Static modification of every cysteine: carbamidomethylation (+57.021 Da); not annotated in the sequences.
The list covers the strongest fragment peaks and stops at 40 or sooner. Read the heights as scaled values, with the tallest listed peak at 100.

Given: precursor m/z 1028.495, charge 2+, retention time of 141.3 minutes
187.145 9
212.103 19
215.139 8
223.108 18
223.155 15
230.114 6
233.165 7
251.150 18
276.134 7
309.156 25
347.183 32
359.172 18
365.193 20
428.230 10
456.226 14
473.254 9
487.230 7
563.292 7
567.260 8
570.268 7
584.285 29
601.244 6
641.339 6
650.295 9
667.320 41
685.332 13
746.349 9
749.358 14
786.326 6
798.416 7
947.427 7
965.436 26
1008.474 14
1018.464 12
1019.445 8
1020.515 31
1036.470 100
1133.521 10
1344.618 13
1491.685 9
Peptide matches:
1. HINPTGETDAPPNFQTLFG [secure, 99%]
Modified residues: none
Chemical formula: C92H134N24O30
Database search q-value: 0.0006
Measured neutral mass: 2054.975 Da
Specificity: one end was not made by the enzyme
What each peak is: 187.145 (internal-TL-CO), 212.103 (internal-NP), 215.139 (internal-TL), 223.108 (y2), 223.155 (a2), 230.114 (internal-QT), 251.150 (b2), 276.134 (internal-FQ), 309.156 (internal-PPN), 347.183 (b3-H2O), 359.172 (internal-PNF), 365.193 (b3), 456.226 (internal-PPNF), 487.230 (internal-PNFQ), 563.292 (b5), 567.260 (b11 2+), 584.285 (internal-PPNFQ), 601.244 (internal-PTGETD), 685.332 (internal-PPNFQT), 746.349 (b14 2+), 749.358 (b7), 947.427 (b9-H2O), 965.436 (b9), 1008.474 (a10), 1018.464 (b10-H2O), 1019.445 (b10-NH3), 1020.515 (y9), 1036.470 (b10), 1133.521 (b11), 1344.618 (b13), 1491.685 (b14)

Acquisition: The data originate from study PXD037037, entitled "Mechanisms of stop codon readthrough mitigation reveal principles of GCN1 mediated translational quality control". The study's record names Caenorhabditis elegans and Homo sapiens. Peptides were generated by digestion with trypsin. Instrument: Q Exactive HF; fragmentation: HCD.